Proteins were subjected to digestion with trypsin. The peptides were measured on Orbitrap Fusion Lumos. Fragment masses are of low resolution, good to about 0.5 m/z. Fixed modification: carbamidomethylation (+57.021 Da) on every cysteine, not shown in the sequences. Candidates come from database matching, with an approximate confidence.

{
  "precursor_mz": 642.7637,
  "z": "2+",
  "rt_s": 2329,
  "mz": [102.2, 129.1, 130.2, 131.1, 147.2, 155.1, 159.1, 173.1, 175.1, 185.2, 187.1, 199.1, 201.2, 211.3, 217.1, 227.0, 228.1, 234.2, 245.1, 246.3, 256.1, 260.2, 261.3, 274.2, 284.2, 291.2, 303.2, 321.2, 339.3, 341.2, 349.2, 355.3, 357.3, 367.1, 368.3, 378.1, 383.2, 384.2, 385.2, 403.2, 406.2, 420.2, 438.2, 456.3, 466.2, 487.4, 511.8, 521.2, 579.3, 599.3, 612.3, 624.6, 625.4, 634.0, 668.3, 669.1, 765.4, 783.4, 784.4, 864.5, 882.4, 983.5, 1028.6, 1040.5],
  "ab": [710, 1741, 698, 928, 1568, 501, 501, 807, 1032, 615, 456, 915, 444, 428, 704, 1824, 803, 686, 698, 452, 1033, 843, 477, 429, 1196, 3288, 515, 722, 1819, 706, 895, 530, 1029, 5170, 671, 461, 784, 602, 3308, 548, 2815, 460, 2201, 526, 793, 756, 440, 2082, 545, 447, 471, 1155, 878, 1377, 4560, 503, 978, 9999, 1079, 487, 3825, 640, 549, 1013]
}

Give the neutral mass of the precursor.
Evaluating 2 × (m/z − 1.00728) gives 1283.513 Da.

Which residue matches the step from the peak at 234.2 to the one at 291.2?
That is a gap of 57.0, so it matches glycine (G) (residue mass 57.0).

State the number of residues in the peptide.
12 amino acid residues.

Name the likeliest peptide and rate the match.
EDGTVDFDDGSK [99%]

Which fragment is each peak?
| m/z | ion |
|---|---|
| 783.4 | y7 |
| 668.3 | y6 |
| 882.4 | y8 |
| 385.2 | b4-H2O |
| 291.2 | y3 |
| 406.2 | y4 |
| 521.2 | y5 |
| 227.0 | b2-H2O |
| 129.1 | y1-H2O |
| 147.2 | y1 |
| 634.0 | precursor-H2O²⁺ |
| 284.2 | b3-H2O |
| 784.4 | y7+i |
| 1040.5 | y10 |
| 765.4 | y7-H2O |
| 102.2 | a1 |
| 245.1 | b2 |
| 234.2 | y2 |
| 983.5 | y9 |
| 403.2 | b4 |
| 669.1 | y6+i |
| 864.5 | y8-H2O |
| 599.3 | b6-H2O |

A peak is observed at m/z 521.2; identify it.
The signal at m/z 521.2 corresponds to y5, namely the last 5 residues (DDGSK), charge 1+.

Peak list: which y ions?
y1, y2, y3, y4, y5, y6, y7, y8, y9 and y10.